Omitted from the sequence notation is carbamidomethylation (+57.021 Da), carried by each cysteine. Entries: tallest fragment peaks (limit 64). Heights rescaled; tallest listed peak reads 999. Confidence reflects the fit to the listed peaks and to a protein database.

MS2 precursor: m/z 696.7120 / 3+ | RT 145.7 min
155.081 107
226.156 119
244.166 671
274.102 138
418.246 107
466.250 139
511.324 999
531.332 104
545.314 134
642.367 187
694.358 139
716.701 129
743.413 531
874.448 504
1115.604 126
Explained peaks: 244.166 = y2 +PK, 511.324 = y5 +PGL, 642.367 = y6 +M, 743.413 = y7 +T, 874.448 = y8 +M, 1115.604 = b12, 226.156 = y2-H2O, 155.081 = int(PG), 274.102 = int(TGD)
Peptide: LGAGFIVALTGDVMTMPGLPK
Match confidence: 90%
Elemental formula: C95H158N22O26S2
Monoisotopic mass: 2087.1159 Da
Error: -0.8 ppm
Source protein: Formate--tetrahydrofolate ligase (fhs, Q59925)
Location: 517-537
Measured neutral mass: 2087.114 Da

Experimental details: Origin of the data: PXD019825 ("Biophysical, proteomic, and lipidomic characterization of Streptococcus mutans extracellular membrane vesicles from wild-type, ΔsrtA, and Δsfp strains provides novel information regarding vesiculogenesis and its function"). This one is from Streptococcus mutans serotype C. Recorded for this sample: material: cytoplasmic membrane; medium: Terleckyj defined medium; genotype: sfp deletion. For digestion, trypsin was used. Instrument = Q Exactive HF.